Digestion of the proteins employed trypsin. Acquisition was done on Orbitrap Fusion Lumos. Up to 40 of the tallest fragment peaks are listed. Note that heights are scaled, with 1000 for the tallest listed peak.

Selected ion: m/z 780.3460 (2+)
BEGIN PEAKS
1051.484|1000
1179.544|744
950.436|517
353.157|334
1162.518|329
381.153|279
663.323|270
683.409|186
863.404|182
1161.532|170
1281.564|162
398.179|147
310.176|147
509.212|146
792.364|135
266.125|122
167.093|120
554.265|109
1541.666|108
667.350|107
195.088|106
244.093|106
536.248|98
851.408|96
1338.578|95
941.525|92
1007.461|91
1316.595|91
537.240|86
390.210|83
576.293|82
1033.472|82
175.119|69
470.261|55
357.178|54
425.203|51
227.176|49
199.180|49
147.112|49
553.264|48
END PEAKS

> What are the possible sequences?
DAGHQTSAESWGTGR [99%]

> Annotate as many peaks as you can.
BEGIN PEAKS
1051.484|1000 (y10)
1179.544|744 (y11)
950.436|517 (y9)
353.157|334 (a4)
1162.518|329 (y11-NH3)
381.153|279 (b4)
663.323|270 (y6)
683.409|186 (none)
863.404|182 (y8)
1161.532|170 (y11-H2O)
1281.564|162 (none)
398.179|147 (none)
310.176|147 (none)
509.212|146 (b5)
792.364|135 (y7)
266.125|122 (internal HQ)
167.093|120 (internal GH-CO)
554.265|109 (none)
1541.666|108 (none)
667.350|107 (none)
195.088|106 (internal GH)
244.093|106 (b3)
536.248|98 (none)
851.408|96 (none)
1338.578|95 (none)
941.525|92 (none)
1007.461|91 (none)
1316.595|91 (y12)
537.240|86 (none)
390.210|83 (y4)
576.293|82 (y5)
1033.472|82 (y10-H2O)
175.119|69 (y1)
470.261|55 (none)
357.178|54 (none)
425.203|51 (none)
227.176|49 (none)
199.180|49 (none)
147.112|49 (none)
553.264|48 (none)
END PEAKS